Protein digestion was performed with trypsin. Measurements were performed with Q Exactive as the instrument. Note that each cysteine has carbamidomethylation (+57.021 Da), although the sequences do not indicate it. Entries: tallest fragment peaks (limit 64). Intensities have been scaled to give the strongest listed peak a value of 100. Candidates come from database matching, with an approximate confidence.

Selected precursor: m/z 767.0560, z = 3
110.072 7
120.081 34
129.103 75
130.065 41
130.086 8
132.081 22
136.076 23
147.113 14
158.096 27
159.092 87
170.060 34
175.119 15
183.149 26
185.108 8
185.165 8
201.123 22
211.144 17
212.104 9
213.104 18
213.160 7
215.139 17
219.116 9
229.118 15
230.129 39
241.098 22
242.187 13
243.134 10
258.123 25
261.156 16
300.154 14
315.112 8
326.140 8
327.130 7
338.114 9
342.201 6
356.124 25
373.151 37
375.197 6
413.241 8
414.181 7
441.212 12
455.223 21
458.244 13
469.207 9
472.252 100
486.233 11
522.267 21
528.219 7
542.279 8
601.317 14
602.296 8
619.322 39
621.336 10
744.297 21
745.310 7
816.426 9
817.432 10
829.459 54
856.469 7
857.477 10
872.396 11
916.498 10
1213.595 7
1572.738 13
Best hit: WADILKPGCVNTDPIFPNNK
Estimated confidence: very high
Mods: only the fixed ones
Elemental formula: C104H159N27O30S
Monoisotopic mass: 2298.1467 Da
Bonds covered: 10 of 19
Measured neutral mass: 2298.146 Da
Residues whose order the peaks leave open: W1-A2, L5-K6, P7-D13, P14-I15
Fragment matches: 472.25 y4 | 159.09 W immonium | 129.10 y1-H2O | 829.46 y7 | 230.13 a2 | 619.32 y5 | 373.15 b3 | 120.08 F immonium | 183.15 internal PI-CO | 258.12 b2 | 201.12 internal DI-CO | 455.22 y4-NH3 | 211.14 internal PI | 261.16 y2 | 229.12 internal DI | 147.11 y1 | 300.15 internal ADI | 242.19 internal LK | 1572.74 y14 | 486.23 b4 | 212.10 internal PN | 315.11 internal PGC | 413.24 internal ADIL | 130.09 y1-NH3 | 602.30 y5-NH3 | 414.18 internal PGCV | 375.20 y3 | 342.20 internal DIL